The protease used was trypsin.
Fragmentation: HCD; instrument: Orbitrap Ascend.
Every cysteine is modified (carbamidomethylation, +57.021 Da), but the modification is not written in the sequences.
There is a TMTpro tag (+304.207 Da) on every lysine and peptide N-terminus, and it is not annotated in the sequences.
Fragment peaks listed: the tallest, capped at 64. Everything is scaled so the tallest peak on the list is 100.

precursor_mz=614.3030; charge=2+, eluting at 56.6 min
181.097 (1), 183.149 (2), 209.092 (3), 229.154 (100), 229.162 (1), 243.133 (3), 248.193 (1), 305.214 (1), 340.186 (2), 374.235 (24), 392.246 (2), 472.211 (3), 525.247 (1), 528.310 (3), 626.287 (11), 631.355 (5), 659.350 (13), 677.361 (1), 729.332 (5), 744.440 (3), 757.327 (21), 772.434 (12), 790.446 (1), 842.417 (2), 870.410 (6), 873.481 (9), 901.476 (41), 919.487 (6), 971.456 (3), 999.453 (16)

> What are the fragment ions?
229.154 -> y2, 472.211 -> b1, 626.287 -> b3, 757.327 -> b4, 870.410 -> b5, 999.453 -> b6, 340.186 -> y3-H2O, 528.310 -> b3-H3PO4, 772.434 -> b5-H3PO4, 901.476 -> b6-H3PO4, 729.332 -> a4, 842.417 -> a5, 971.456 -> a6, 243.133 -> int. LE, 305.214 -> tag ion

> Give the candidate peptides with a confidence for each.
S[Phospho]PGMLEPL (99%)